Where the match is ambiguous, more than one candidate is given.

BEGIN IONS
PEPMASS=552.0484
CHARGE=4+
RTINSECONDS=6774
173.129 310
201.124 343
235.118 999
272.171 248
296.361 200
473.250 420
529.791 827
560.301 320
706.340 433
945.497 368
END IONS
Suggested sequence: IKDSFDIQTVLGTNLC[Carbamidomethyl]KPR - 90%
Mods: carbamidomethylation on C16; Molecular formula: C96H161N27O30S; Precursor error: +1.0 ppm; Explained intensity: 73%; Bond coverage: 5 of 18; From protein: Rap guanine nucleotide exchange factor 1 (CELE_Y34B4A.4, H2KZX7)
Fragment ions:
ion	m/z
y2	272.17
y4	560.30
y8	945.50
y8^2	473.25
y9^2	529.79
b6	706.34
internal TV-CO	173.13
internal TV	201.12

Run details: The biological material was derived from Caenorhabditis elegans. Sample conditions: material: whole animals, neuronal proteins labelled by TurboID; genotype: pan-neuronal pkc-1(A160E) gain of function; pan-neuronal TurboID; time: young adult; extract: streptavidin-enriched proteins, total peptides. Peptides were produced with trypsin as the protease. Peptides were fragmented with HCD and the spectra were recorded on Q Exactive HF.